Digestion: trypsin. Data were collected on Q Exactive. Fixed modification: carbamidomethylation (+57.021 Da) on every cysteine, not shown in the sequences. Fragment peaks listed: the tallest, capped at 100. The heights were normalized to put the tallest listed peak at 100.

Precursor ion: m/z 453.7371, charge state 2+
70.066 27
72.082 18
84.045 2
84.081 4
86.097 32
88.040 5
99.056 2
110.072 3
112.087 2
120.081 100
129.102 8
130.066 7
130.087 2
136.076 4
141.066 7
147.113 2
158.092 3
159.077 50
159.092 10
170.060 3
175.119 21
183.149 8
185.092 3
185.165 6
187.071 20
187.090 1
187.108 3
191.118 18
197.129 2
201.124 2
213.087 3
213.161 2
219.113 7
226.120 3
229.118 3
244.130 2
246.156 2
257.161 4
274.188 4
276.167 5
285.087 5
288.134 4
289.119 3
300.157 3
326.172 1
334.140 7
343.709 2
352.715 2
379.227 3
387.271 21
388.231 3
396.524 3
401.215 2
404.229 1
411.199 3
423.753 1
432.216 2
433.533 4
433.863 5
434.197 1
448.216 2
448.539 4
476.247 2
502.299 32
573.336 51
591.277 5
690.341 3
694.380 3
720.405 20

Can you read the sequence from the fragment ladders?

A neutral mass of 905.460 Da follows from the precursor at m/z 453.7371 with charge 2+.

Beginning at water plus a proton (19.018), read the y ions from the C-terminus:
y1 175.119: +156.101 = R
y2 274.188: +99.069 = V
y3 387.271: +113.083 = L/I
y4 502.299: +115.028 = D
y5 573.336: +71.037 = A
y6 720.405: +147.069 = F
MH+ - last y ion: 186.06 = possibly W, or A + D, or E + G (order not shown)

b series from the N-terminal end, starting value H+ (1.007):
b ion 187.071: +186.064 = possibly W, or A + D, or E + G (order not shown)
b ion 334.140: +147.069 = F

These singly charged ions give only part of the sequence: [186.064 Da]FADLVR. Leu and Ile weigh the same, so both are written L.

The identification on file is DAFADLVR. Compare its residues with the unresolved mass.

The gap of 186.064 is DA, calculated 186.064.
Calculated mass 905.461 Da; observed 905.460 Da.

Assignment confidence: almost certain, 99%
Annotated peaks:
- 175.12: y1
- 274.19: y2
- 387.27: y3
- 502.30: y4
- 573.34: y5
- 720.41: y6
- 187.07: b2
- 334.14: b3
- 158.09: y1-NH3
- 257.16: y2-NH3
- 88.04: a1
- 159.08: a2
- 185.17: int(LV-CO)
- 191.12: int(AF-CO)
- 201.12: int(DL-CO)
- 213.16: int(LV)
- 219.11: int(AF)
- 229.12: int(DL)
- 300.16: int(ADL)
- 72.08: immonium V
- 86.10: immonium L/I
- 112.09: immonium R-NH3
- 120.08: immonium F